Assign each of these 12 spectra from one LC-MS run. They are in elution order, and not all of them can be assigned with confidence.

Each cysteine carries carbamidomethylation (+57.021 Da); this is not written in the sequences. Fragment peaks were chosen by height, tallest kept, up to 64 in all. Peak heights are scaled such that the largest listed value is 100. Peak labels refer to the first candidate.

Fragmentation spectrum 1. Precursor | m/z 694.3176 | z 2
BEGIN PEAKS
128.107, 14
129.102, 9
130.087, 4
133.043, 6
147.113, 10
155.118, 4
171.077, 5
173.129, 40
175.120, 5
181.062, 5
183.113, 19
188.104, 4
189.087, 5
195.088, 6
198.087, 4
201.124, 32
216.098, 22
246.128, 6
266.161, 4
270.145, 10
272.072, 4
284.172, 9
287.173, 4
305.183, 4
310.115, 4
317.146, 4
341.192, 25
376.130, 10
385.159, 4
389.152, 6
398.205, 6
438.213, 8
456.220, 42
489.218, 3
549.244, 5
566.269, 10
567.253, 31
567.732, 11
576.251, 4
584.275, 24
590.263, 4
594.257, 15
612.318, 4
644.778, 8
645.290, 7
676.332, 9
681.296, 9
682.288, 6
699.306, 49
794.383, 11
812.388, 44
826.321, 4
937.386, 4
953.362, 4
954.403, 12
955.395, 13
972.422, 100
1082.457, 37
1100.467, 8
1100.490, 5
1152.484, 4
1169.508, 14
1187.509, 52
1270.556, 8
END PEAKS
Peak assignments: 147.113 -> y(1) +K | 284.172 -> y(2) +H | 341.192 -> y(3) +G | 456.220 -> y(4) +N[+0.9840] | 584.275 -> y(5) +Q | 699.306 -> y(6) +D | 812.388 -> y(7) +L | 972.422 -> y(8) +C | 1100.490 -> y(9) +Q | 1187.509 -> y(10) +S | 594.257 -> y(10)++ | 644.778 -> y(11)++ +T | 201.124 -> b(2) +VT | 576.251 -> b(5) +SQC | 129.102 -> y(1)-H2O | 130.087 -> y(1)-NH3 | 266.161 -> y(2)-H2O | 438.213 -> y(4)-H2O | 567.253 -> y(5)-NH3 | 681.296 -> y(6)-H2O | 682.288 -> y(6)-NH3 | 794.383 -> y(7)-H2O | 954.403 -> y(8)-H2O | 955.395 -> y(8)-NH3 | 1082.457 -> y(9)-H2O | 1169.508 -> y(10)-H2O | 1270.556 -> y(11)-H2O | 183.113 -> b(2)-H2O | 270.145 -> b(3)-H2O | 398.205 -> b(4)-H2O | 173.129 -> a(2) | 171.077 -> internal-TS-H2O | 188.104 -> internal-SQ-CO | 189.087 -> internal-TS | 195.088 -> internal-GH | 198.087 -> internal-SQ-H2O | 216.098 -> internal-SQ | 310.115 -> internal-N[+0.9840]GH | 317.146 -> internal-TSQ | 376.130 -> internal-SQC | 389.152 -> internal-CLD | 133.043 -> imm C(cam)
Proposed sequence: VTSQCLDQN[+0.9840]GHK - 99%
Calculated monoisotopic mass: 1386.6198 Da
Measured neutral mass: 1386.621 Da

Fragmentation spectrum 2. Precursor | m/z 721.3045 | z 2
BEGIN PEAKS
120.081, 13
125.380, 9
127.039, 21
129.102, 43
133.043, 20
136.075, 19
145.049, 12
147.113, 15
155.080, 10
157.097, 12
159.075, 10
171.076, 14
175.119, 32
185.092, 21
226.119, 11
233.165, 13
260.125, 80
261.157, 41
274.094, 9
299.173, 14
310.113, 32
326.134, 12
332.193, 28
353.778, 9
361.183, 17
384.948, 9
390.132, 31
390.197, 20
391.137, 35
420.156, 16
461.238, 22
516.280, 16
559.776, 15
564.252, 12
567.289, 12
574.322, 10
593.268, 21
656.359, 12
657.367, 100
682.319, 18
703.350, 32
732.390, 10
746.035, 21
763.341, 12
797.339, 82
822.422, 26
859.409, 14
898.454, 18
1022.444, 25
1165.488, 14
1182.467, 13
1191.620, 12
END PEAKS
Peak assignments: 260.125 -> y(3) +PSG | 420.156 -> y(4) +C | 567.289 -> b(5) | 682.319 -> b(6) +D | 797.339 -> b(7) +D | 1022.444 -> b(9) +PQ | 1182.467 -> b(10) +C | 133.043 -> imm C(cam)
Proposed sequence: HSQTIDDPQCPSG - 85%
Calculated monoisotopic mass: 1440.5940 Da
Measured neutral mass: 1440.594 Da
Termini: one end was not made by the enzyme

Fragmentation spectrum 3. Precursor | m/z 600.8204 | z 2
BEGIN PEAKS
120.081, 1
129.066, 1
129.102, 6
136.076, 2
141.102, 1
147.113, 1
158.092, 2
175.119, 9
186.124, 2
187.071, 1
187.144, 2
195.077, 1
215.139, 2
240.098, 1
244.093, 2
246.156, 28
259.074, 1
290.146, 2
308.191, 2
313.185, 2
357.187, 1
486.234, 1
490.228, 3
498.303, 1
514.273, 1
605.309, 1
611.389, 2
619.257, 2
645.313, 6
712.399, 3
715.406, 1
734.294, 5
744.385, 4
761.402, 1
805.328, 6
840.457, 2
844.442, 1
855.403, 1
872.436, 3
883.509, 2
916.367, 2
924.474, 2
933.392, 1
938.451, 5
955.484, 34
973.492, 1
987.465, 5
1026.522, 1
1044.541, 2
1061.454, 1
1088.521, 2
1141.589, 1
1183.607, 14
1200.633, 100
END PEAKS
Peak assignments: 175.119 -> y(1) +R | 246.156 -> y(2) +A | 715.406 -> y(6) | 844.442 -> y(7) +Q[+0.9840] | 973.492 -> y(8) +E | 1044.541 -> y(9) +A | 357.187 -> b(3) +RAE | 486.234 -> b(4) +Q[+0.9840] | 712.399 -> b(6) +LL | 840.457 -> b(7) +Q | 955.484 -> b(8) +D | 1026.522 -> b(9) +A | 158.092 -> y(1)-NH3 | 938.451 -> b(8)-NH3 | 1200.633 -> p
Proposed sequence: RAEQ[+0.9840]LLQDAR - 99%
Calculated monoisotopic mass: 1199.6258 Da
Measured neutral mass: 1199.626 Da

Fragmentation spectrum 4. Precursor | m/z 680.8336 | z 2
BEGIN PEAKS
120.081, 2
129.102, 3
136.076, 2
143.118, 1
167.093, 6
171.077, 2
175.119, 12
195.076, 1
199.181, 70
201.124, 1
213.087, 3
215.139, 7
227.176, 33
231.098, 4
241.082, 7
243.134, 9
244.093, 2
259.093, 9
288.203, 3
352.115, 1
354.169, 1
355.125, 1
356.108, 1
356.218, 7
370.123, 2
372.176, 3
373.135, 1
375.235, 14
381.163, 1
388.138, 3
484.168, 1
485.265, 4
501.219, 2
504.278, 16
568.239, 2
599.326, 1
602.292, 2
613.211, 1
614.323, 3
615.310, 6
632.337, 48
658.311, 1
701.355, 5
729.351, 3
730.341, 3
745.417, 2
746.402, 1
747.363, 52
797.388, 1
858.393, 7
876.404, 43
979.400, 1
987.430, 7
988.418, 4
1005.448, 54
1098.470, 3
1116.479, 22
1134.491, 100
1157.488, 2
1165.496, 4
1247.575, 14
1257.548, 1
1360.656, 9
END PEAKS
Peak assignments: 175.119 -> y(1) +R | 288.203 -> y(2) +L | 375.235 -> y(3) +S | 504.278 -> y(4) +E | 632.337 -> y(5) +Q | 747.363 -> y(6) +N[+0.9840] | 876.404 -> y(7) +E | 1005.448 -> y(8) +E | 1134.491 -> y(9) +E | 1247.575 -> y(10) +L | 227.176 -> b(2) +LL | 356.218 -> b(3) +E | 485.265 -> b(4) +E | 614.323 -> y(5)-H2O | 615.310 -> y(5)-NH3 | 729.351 -> y(6)-H2O | 730.341 -> y(6)-NH3 | 858.393 -> y(7)-H2O | 987.430 -> y(8)-H2O | 988.418 -> y(8)-NH3 | 1116.479 -> y(9)-H2O | 199.181 -> a(2) | 1360.656 -> p | 201.124 -> internal-SL | 215.139 -> internal-LE-CO | 231.098 -> internal-EE-CO | 241.082 -> internal-EE-H2O | 243.134 -> internal-LE | 244.093 -> internal-N[+0.9840]Q | 259.093 -> internal-EE | 354.169 -> internal-LEE-H2O | 355.125 -> internal-EN[+0.9840]Q-H2O | 370.123 -> internal-EEE-H2O | 372.176 -> internal-LEE | 373.135 -> internal-EN[+0.9840]Q | 388.138 -> internal-EEE | 501.219 -> internal-LEEE
Proposed sequence: LLEEEN[+0.9840]QESLR - 99%
Calculated monoisotopic mass: 1359.6518 Da
Measured neutral mass: 1359.653 Da

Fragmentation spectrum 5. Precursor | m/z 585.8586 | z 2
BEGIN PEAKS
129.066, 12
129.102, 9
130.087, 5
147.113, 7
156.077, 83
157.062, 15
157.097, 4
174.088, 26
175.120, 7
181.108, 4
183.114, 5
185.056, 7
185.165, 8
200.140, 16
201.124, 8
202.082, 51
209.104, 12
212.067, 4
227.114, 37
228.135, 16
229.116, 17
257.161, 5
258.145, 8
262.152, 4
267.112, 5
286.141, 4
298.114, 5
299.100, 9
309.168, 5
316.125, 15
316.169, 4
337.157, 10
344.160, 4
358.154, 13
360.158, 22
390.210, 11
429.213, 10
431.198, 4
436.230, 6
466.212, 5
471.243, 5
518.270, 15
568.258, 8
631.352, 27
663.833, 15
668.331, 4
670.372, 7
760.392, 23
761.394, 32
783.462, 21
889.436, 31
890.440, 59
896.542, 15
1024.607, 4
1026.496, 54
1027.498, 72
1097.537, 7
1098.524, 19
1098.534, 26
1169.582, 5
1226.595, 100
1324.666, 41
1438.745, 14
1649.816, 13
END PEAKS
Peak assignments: 147.113 -> y(1) +K | 258.145 -> b(2) +KE | 670.372 -> b(6) | 783.462 -> b(7) +L | 896.542 -> b(8) +L | 1024.607 -> b(9) +Q | 129.102 -> y(1)-H2O | 130.087 -> y(1)-NH3 | 257.161 -> y(2)-H2O
Proposed sequence: KELAQ[+0.9840]VLLQK - 55%
Measured neutral mass: 1169.703 Da

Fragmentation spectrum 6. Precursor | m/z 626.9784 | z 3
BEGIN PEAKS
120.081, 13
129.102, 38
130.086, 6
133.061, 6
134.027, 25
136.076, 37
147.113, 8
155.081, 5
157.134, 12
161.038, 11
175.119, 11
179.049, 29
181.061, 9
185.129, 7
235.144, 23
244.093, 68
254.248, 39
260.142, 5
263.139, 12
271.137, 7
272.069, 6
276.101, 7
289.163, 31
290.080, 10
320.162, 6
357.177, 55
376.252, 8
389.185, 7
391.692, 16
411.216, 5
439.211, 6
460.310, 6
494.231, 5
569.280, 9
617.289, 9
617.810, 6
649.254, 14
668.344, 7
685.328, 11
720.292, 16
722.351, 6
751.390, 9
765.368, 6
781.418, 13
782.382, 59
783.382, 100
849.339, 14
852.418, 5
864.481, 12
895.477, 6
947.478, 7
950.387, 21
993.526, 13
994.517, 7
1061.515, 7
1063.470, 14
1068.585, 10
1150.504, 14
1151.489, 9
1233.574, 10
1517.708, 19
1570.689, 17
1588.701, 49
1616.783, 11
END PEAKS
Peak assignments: 175.119 -> y(1) +R | 947.478 -> y(8) | 1061.515 -> y(9) +N | 1233.574 -> y(11) +GN[+0.9840] | 617.289 -> y(11)++ | 1517.708 -> y(14) +GNL | 1616.783 -> y(15) +V | 263.139 -> b(2) +VY | 235.144 -> a(2) | 136.076 -> imm Y
Proposed sequence: VYVGNLGN[+0.9840]NGN[+0.9840]KTELER - 30% / VYVGNLGNN[+0.9840]GN[+0.9840]KTELER - 10% / VYVGNLGN[+0.9840]N[+0.9840]GNKTELER - 5%
The site of the modification is ambiguous.
Measured neutral mass: 1877.913 Da

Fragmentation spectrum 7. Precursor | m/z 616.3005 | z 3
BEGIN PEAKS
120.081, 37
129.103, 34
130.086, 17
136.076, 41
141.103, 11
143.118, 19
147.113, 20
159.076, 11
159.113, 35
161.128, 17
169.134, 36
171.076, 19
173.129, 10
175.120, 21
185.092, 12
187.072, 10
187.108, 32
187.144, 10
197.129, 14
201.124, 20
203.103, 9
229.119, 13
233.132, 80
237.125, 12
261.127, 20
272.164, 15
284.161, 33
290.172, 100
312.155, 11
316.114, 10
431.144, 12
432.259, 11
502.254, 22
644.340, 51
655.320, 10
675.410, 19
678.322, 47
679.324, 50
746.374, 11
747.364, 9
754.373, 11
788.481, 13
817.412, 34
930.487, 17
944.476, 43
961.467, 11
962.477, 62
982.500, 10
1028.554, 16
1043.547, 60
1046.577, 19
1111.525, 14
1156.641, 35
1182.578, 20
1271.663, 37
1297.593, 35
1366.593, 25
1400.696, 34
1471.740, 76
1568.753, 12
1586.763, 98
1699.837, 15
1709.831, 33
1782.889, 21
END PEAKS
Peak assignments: 147.113 -> y(1) +K | 290.172 -> y(2) +E[+14.0157] | 203.103 -> y(3)++ +D | 502.254 -> y(4) +P | 944.476 -> y(8) | 1043.547 -> y(9) +V | 1156.641 -> y(10) +I | 1271.663 -> y(11) +D | 1400.696 -> y(12) +E | 1471.740 -> y(13) +A | 1586.763 -> y(14) +D | 1699.837 -> y(15) +L | 261.127 -> b(2) +M[+15.9949]L | 129.103 -> y(1)-H2O | 130.086 -> y(1)-NH3 | 272.164 -> y(2)-H2O | 1568.753 -> y(14)-H2O | 197.129 -> b(2)-CH4SO | 312.155 -> b(3)-CH4SO | 233.132 -> a(2) | 159.076 -> internal-DA-CO | 187.072 -> internal-DA | 201.124 -> internal-LD-CO | 229.119 -> internal-LD | 316.114 -> internal-DAE | 431.144 -> internal-DAED
Proposed sequence: M[+15.9949]LDAEDIVNTARPDE[+14.0157]K - 90%
Calculated monoisotopic mass: 1845.8778 Da
Measured neutral mass: 1845.880 Da

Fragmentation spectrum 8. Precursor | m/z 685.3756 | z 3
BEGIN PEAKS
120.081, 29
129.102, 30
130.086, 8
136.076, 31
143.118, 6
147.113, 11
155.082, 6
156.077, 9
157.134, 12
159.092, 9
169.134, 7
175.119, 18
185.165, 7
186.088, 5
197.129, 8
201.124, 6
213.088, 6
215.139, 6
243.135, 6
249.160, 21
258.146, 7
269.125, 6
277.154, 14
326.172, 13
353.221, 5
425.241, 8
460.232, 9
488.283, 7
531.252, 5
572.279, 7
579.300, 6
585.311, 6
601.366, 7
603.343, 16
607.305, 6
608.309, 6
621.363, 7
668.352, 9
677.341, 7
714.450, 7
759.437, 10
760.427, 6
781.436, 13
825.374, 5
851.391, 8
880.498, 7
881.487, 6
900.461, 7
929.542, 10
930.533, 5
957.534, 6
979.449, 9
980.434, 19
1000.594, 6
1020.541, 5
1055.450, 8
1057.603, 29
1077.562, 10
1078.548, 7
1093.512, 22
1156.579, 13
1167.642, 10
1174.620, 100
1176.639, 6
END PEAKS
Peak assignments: 147.113 -> y(1) +K | 603.343 -> y(5) | 759.437 -> y(6) +K[+27.9949] | 1020.541 -> y(8) +NF | 1077.562 -> y(9) +G | 1174.620 -> y(10) +P | 668.352 -> b(6) | 781.436 -> b(7) +L | 880.498 -> b(8) +V | 129.102 -> y(1)-H2O | 130.086 -> y(1)-NH3 | 258.146 -> y(2)-NH3 | 579.300 -> y(10)-NH3++ | 881.487 -> b(16)-H2O++ | 269.125 -> internal-PGN | 326.172 -> internal-PDL | 425.241 -> internal-VPDL | 572.279 -> internal-PGNFK[+27.9949] | 621.363 -> internal-PVPDLV | 120.081 -> imm F
Proposed sequence: MKPVPDLVPGNFK[+27.9949]SQLQK - 40%
Measured neutral mass: 2053.105 Da

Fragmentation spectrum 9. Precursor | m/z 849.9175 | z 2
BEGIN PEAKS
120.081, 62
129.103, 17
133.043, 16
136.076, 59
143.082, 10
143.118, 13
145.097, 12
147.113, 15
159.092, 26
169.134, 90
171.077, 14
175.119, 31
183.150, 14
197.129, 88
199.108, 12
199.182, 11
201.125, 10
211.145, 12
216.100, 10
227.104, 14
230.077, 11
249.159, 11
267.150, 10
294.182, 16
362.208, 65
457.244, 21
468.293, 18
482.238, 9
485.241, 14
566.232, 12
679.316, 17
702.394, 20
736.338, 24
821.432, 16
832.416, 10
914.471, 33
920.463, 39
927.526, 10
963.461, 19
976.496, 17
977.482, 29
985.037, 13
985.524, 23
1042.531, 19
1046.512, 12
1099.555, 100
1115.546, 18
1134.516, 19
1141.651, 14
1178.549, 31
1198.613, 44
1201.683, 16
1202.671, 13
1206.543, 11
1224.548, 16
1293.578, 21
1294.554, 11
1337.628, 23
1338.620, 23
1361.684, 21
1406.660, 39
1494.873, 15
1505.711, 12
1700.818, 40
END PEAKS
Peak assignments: 362.208 -> y(3) +PVF | 566.232 -> b(5) | 679.316 -> b(6) +L | 736.338 -> b(7) +G | 920.463 -> b(9) +LA | 977.482 -> b(10) +G | 1224.548 -> b(12) +SC | 1337.628 -> b(13) +L | 1046.512 -> b(11)-H2O | 1206.543 -> b(12)-H2O | 216.100 -> internal-AGS | 120.081 -> imm F | 133.043 -> imm C(cam) | 1338.620 -> b(13) isotope
Proposed sequence: AHNQDLGLAGSCLPVF - 90%
Calculated monoisotopic mass: 1697.8195 Da
Measured neutral mass: 1697.820 Da
Termini: one end was not made by the enzyme

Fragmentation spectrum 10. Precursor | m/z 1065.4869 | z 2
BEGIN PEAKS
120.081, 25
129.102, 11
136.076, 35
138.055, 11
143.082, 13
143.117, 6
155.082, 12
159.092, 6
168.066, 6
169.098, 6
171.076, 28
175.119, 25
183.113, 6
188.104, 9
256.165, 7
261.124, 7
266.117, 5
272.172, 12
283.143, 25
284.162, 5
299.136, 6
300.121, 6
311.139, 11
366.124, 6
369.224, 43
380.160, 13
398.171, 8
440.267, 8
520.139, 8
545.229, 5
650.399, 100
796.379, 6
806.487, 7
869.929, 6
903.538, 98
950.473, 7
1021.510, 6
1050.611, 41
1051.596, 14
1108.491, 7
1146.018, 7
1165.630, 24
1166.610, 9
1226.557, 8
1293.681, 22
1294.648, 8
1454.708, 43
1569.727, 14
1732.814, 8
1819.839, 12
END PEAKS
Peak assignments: no assignments
Proposed sequence: no confident match
Measured neutral mass: 2128.959 Da

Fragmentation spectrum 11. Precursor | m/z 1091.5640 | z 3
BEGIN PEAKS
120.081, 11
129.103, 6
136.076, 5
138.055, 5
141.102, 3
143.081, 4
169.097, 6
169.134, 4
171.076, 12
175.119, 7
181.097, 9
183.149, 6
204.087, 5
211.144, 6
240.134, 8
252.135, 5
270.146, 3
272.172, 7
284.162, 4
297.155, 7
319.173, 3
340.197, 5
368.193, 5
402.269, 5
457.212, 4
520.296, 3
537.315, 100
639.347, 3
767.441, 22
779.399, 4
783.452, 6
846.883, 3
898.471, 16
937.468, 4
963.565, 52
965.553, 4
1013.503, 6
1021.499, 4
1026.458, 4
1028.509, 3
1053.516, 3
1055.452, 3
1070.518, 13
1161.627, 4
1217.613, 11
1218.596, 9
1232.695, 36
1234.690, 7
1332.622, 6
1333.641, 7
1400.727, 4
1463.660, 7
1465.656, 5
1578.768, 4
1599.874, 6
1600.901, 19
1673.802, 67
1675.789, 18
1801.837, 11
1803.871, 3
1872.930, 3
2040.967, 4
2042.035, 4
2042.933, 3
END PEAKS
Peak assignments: 175.119 -> y(1) +R | 272.172 -> y(2) +P | 537.315 -> y(5) +PPA | 783.452 -> y(7) +FV | 898.471 -> y(8) +D | 1013.503 -> y(9) +N[+0.9840] | 1070.518 -> y(10) +G | 1217.613 -> y(11) +F | 1332.622 -> y(12) +D | 1463.660 -> y(13) +M | 1673.802 -> y(15) +PL | 1801.837 -> y(17) +GA | 2040.967 -> y(20) +PAA | 767.441 -> b(9) | 963.565 -> b(11) +PV | 1232.695 -> b(14) +PTA | 1599.874 -> b(19) | 520.296 -> y(5)-NH3 | 1053.516 -> y(10)-NH3 | 340.197 -> b(8)-NH3++ | 141.102 -> internal-PA-CO | 143.081 -> internal-AA | 169.097 -> internal-PA | 183.149 -> internal-PL-CO | 211.144 -> internal-PL | 240.134 -> internal-PAA | 252.135 -> internal-PTA-H2O | 270.146 -> internal-PTA | 297.155 -> internal-PAAG | 368.193 -> internal-PAAGA | 457.212 -> internal-PLMD | 120.081 -> imm F
Proposed sequence: KPAAGLSAAPVPTAPAAGAPLMDFGN[+0.9840]DFVPPAPR - 90%
Calculated monoisotopic mass: 3271.6700 Da
Measured neutral mass: 3271.670 Da

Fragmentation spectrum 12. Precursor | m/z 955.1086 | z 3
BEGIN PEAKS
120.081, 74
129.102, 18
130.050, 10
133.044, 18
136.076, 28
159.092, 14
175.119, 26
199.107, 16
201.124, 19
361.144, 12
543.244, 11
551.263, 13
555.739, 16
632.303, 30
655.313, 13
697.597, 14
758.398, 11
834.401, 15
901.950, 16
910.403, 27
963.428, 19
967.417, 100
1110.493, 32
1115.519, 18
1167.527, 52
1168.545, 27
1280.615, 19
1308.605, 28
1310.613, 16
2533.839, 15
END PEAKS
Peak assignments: 175.119 -> y(1) +R | 632.303 -> y(5) | 910.403 -> y(7) +YD | 967.417 -> y(8) +G | 1167.527 -> y(10) +SL | 1280.615 -> y(11) +I | 551.263 -> b(6) | 963.428 -> b(10) | 1110.493 -> b(11) +F | 555.739 -> b(11)++ | 655.313 -> b(13)++ +KA | 201.124 -> internal-IS | 120.081 -> imm F | 133.044 -> imm C(cam) | 136.076 -> imm Y
Proposed sequence: DHGGALGPEEFKACLISLGYDVENDR with an M+1 precursor - 90%
Calculated monoisotopic mass: 2861.3290 Da
Measured neutral mass: 2862.304 Da (M+1 peak)

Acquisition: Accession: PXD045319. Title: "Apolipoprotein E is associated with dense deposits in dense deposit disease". Sample from Homo sapiens. Sample conditions: material: laser-microdissected glomeruli (FFPE kidney biopsy). Cleaved with trypsin.